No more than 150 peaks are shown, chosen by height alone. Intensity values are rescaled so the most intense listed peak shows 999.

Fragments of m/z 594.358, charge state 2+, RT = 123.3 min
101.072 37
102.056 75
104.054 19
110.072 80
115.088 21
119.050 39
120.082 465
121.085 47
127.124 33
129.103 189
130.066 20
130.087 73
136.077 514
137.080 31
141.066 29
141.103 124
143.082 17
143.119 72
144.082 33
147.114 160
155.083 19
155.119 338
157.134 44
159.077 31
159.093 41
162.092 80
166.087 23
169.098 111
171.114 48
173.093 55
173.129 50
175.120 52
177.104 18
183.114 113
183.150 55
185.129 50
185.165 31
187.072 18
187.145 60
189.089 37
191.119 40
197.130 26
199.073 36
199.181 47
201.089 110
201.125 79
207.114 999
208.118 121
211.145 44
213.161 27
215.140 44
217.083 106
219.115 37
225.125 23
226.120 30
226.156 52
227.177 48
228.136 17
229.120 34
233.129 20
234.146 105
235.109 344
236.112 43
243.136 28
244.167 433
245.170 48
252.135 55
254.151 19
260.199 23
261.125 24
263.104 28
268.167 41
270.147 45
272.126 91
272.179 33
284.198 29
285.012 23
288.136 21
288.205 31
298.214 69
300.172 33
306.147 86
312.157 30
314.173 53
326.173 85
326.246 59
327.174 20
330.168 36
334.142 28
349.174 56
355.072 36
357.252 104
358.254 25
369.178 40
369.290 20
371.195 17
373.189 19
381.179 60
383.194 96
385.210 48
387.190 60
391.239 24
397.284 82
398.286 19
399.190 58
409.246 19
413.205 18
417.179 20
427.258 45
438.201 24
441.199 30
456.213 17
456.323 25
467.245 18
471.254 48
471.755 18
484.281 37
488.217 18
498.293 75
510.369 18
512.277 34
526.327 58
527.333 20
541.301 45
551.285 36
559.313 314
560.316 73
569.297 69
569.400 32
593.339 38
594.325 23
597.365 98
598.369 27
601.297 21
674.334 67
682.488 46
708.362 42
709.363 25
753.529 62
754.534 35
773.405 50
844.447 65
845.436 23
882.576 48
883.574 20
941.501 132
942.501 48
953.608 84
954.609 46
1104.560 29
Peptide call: SFAEALLVIPK 0.99
Modified residues: none
Explained intensity: 41%
Backbone bonds with an ion: 9 of 10
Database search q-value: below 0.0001
Protein: T-complex protein 1 subunit zeta (CCT6, A0A1D8PMN9)
Residues whose order the peaks leave open: S1-F2
Fragment annotation:
  147.114 y1
  244.167 y2
  357.252 y3
  456.323 y4
  569.400 y5
  682.488 y6
  753.529 y7
  882.576 y8
  953.608 y9
  235.109 b2
  306.147 b3
  129.103 y1-H2O
  130.087 y1-NH3
  226.156 y2-H2O
  288.136 b3-H2O
  417.179 b4-H2O
  488.217 b5-H2O
  601.297 b6-H2O
  207.114 a2
  272.126 int(AEA)
  298.214 int(ALL)
  314.173 int(EAL)
  326.246 int(LLV)
  385.210 int(AEAL)
  397.284 int(ALLV)
  427.258 int(EALL)
  102.056 imm. E
  120.082 imm. F
  121.085 imm. F M+1
  208.118 a2 M+1
  236.112 b2 M+1
  245.170 y2 M+1
  358.254 y3 M+1
  398.286 int(ALLV) M+1
  754.534 y7 M+1
  883.574 y8 M+1
  954.609 y9 M+1

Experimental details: In terms of species, the sample is from Candida albicans. Experimental condition: material: isolated mitochondria; extract: FASP trypsin digest. Peptides were generated by digestion with trypsin. The fragmentation method was HCD, and the measurements were made on LTQ Orbitrap Elite.